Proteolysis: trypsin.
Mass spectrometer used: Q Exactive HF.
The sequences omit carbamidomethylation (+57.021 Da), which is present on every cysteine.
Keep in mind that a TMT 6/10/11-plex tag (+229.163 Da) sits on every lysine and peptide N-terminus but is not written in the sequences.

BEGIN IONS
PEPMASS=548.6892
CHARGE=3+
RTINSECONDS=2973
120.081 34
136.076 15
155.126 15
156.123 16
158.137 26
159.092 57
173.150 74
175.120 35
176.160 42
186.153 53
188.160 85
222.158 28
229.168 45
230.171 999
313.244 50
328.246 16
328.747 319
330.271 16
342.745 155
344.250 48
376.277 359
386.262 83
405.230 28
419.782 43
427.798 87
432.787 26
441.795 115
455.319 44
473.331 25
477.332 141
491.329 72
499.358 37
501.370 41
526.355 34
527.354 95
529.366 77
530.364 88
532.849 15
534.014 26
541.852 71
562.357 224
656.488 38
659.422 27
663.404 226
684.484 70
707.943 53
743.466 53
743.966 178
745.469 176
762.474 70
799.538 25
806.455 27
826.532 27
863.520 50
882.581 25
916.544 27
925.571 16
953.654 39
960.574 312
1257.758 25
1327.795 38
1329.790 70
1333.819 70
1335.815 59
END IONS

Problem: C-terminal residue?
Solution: K (lysine).

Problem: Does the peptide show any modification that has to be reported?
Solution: The answer is no.

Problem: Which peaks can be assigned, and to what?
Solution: 159.09 (imm(W)), 230.17 (tag ion), 342.75 (b2^2), 376.28 (y1), 432.79 (b4-18^2), 441.80 (b4^2), 491.33 (b5^2), 532.85 (b6-18^2), 541.85 (b6^2), 562.36 (y2), 656.49 (a2), 659.42 (y7^2), 663.40 (y3), 684.48 (b2), 762.47 (y4), 863.52 (y5), 882.58 (b4), 960.57 (y6)

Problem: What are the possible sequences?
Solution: PKPTVTWK (confident)

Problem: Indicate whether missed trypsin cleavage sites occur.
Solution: Missed sites: 0.